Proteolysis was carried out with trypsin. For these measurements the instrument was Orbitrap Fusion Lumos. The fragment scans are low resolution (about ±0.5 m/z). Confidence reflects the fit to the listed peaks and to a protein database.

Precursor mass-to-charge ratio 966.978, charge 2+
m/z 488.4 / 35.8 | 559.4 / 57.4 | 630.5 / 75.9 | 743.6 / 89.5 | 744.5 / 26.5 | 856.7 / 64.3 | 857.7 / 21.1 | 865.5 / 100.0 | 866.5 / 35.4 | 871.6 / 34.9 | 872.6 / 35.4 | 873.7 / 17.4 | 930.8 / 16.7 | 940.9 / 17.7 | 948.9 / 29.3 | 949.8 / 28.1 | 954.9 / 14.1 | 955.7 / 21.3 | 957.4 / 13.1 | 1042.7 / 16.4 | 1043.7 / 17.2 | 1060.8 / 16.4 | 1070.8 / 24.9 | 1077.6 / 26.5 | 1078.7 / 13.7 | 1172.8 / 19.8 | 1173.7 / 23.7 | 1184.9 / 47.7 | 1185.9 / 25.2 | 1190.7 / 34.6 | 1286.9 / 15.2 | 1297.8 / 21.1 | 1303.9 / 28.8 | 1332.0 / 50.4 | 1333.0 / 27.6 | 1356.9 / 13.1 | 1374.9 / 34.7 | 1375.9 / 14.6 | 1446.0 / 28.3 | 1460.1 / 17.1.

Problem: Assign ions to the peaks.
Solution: 488.4: y4+, 559.4: y5+, 630.5: y6+, 743.6: y7+, 744.5: y7+ iso1, 856.7: y8+, 857.7: y8+ iso1, 955.7: y9+, 1070.8: y10+, 1077.6: b10+, 1078.7: b10+ iso1, 1172.8: b11-H2O+, 1173.7: b11-NH3+, 1184.9: y11+, 1185.9: y11+ iso1, 1190.7: b11+, 1286.9: b12-NH3+, 1303.9: b12+, 1332.0: y12+, 1333.0: y12+ iso1, 1374.9: b13+, 1375.9: b13+ iso1, 1446.0: b14+, 1460.1: y13+

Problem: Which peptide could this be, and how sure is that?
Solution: ADDATQFNDVILAANQAR
Match confidence: 0.99
Could also be: none

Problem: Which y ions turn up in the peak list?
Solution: y4, y5, y6, y7, y8, y9, y10, y11, y12 and y13.